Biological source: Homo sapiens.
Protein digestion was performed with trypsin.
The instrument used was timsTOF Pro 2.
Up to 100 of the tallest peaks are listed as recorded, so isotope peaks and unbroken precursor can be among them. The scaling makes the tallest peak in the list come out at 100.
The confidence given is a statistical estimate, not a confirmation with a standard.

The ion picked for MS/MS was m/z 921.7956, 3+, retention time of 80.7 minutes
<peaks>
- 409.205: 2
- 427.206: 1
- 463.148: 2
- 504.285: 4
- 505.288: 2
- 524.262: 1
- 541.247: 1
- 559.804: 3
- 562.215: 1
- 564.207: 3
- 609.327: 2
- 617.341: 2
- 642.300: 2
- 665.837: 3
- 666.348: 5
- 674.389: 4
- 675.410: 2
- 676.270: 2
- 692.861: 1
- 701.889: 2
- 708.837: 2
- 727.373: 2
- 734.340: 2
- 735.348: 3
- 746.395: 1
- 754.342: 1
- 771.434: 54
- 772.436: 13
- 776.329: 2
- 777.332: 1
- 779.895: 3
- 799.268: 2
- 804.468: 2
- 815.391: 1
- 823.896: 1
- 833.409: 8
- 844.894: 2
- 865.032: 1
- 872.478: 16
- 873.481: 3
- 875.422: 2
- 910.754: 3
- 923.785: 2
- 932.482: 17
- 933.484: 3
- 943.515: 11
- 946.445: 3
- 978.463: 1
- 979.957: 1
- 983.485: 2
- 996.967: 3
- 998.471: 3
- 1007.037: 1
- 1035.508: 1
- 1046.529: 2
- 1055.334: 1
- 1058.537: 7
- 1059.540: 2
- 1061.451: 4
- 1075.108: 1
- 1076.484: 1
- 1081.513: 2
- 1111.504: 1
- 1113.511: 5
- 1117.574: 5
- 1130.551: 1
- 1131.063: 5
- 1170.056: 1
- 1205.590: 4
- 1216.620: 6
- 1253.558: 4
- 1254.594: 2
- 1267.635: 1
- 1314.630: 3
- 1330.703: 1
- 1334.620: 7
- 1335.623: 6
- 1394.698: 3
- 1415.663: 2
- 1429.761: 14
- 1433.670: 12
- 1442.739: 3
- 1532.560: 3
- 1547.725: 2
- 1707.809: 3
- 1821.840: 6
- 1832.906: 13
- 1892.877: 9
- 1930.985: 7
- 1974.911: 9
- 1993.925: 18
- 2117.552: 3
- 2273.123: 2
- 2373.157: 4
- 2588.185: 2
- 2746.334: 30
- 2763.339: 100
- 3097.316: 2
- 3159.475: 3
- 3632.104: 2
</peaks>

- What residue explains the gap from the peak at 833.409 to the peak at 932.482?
  The distance between the peaks is 99.073, which fits the residue mass of valine (V), 99.068.

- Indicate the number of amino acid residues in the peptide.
  The peptide is 25 residues long.

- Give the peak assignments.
  y4 = 504.285; y6 +GI = 674.389; y7 +P = 771.434; y8 +T = 872.478; y9 +A = 943.515; y10 +D = 1058.537; y11 +M(+15.99) = 1205.590; y12 +E = 1334.620; y13 +V = 1433.670; y14 +N = 1547.725; y15(2+) +V = 823.896; y18 +VGQ = 1930.985; b6 = 734.340; b7 +V = 833.409; b8 +V = 932.482; b10 +GQ = 1117.574; b11 +V = 1216.620; b12(2+) +N = 665.837; b13 +V = 1429.761; b14(2+) +E = 779.895; b17(2+) +M(+15.99)DA = 946.445; b18(2+) +T = 996.967; b21(2+) +PGI = 1130.551; y13-H2O = 1415.663; y13-NH3(2+) = 708.837; b7-H2O = 815.391; b15-NH3(2+) = 844.894; b18-H2O = 1974.911; prec = 2763.339; internal EM(+15.99)DA = 463.148; y4 M+1 = 505.288; y7 M+1 = 772.436; y8 M+1 = 873.481; b8 M+1 = 933.484; y10 M+1 = 1059.540; y12 M+1 = 1335.623

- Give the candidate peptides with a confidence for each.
  KEFSNQVVGQVNVEM(+15.99)DATPGIDLTR
Confidence: firm

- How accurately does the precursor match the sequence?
  The calculated value is m/z 921.7921, and the resulting error is +3.8 ppm.

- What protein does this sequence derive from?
  Keratin, type I cytoskeletal 13 (KRT13, P13646), residues 248 to 272.